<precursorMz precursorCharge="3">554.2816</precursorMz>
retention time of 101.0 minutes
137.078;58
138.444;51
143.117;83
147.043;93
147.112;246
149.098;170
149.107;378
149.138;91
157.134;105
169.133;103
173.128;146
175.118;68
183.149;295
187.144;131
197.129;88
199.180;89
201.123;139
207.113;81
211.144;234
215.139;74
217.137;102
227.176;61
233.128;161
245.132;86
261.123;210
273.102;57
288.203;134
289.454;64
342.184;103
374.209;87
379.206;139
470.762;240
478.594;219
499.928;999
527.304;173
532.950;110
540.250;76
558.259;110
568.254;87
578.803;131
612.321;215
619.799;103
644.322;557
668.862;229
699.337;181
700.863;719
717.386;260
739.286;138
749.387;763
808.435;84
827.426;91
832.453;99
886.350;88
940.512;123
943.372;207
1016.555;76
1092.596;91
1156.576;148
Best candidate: YPLMSEIKEM[Oxidation]YLK [high]
Modified residues: oxidation on M10
Formula: C76H121N15O22S2
Calculated monoisotopic mass: 1659.8252 Da
Matched intensity: 57%
Bond coverage: 9 of 12
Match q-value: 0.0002
Precursor neutral mass: 1659.823 Da
Order not shown by the fragments: S5-E6, E9-M10, Y11-L12
Ion assignments: y12(3+) = 499.928 | y12(2+) = 749.387 | y11(2+) = 700.863 | y10(2+) = 644.322 | y12-CH4SO(2+) = 717.386 | y1 = 147.112 | y7(2+) = 470.762 | y11-CH4SO(2+) = 668.862 | y10-CH4SO(2+) = 612.321 | b2 = 261.123 | y5 = 699.337 | a2 = 233.128 | y9 = 1156.576 | y9(2+) = 578.803 | y7 = 940.512 | prec-CH4SO(3+) = 532.950 | int PLMSE = 558.259 | int PLM = 342.184 | b10(2+) = 619.799 | y9-CH4SO = 1092.596 | y6 = 827.426 | b3 = 374.209

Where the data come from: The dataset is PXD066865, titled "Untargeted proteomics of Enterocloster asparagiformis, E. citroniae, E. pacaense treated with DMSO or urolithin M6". Sample details: material: cell lysate; treatment: vehicle (DMSO); time: 4 h. The peptides result from digestion with trypsin. MS instrument: Orbitrap Fusion.